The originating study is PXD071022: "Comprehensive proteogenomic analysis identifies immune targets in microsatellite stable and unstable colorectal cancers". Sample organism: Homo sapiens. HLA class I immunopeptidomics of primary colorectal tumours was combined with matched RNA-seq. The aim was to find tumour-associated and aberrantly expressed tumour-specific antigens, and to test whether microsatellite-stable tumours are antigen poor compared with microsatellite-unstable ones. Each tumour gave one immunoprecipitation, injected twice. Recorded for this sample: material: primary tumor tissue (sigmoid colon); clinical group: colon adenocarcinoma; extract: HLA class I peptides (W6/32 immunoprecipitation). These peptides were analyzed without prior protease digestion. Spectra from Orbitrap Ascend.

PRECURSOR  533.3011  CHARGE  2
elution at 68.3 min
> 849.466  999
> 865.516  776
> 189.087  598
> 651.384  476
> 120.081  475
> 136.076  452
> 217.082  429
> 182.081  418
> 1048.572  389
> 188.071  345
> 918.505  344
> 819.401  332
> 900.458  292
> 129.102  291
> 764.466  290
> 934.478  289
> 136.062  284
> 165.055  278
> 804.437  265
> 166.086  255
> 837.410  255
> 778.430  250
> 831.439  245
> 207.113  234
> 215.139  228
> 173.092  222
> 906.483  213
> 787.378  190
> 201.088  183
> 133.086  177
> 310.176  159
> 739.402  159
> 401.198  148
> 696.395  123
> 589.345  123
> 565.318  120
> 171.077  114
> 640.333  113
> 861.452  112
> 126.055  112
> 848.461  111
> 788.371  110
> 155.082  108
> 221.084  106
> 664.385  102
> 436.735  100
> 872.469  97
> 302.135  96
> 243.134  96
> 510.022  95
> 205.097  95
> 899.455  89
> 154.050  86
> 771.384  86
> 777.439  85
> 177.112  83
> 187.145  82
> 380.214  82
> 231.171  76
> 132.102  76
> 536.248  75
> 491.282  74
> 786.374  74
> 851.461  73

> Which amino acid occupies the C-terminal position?
Tyrosine (Y)

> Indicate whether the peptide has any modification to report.
The answer is no.

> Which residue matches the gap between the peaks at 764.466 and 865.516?
The observed gap, 101.050, agrees with the residue mass of threonine (T), 101.048.

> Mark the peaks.
136.076 [Imm-Y]; 173.092 [a2]; 182.081 [y1]; 201.088 [b2]; 302.135 [b3]; 651.384 [y5]; 764.466 [y6]; 865.516 [y7]

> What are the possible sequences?
AETITRVLY - 99%

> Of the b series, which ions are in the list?
b2 and b3.

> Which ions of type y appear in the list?
y1, y5, y6 and y7.

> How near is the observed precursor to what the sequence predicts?
The calculated m/z comes out at 533.3006, for an error of +1.0 ppm.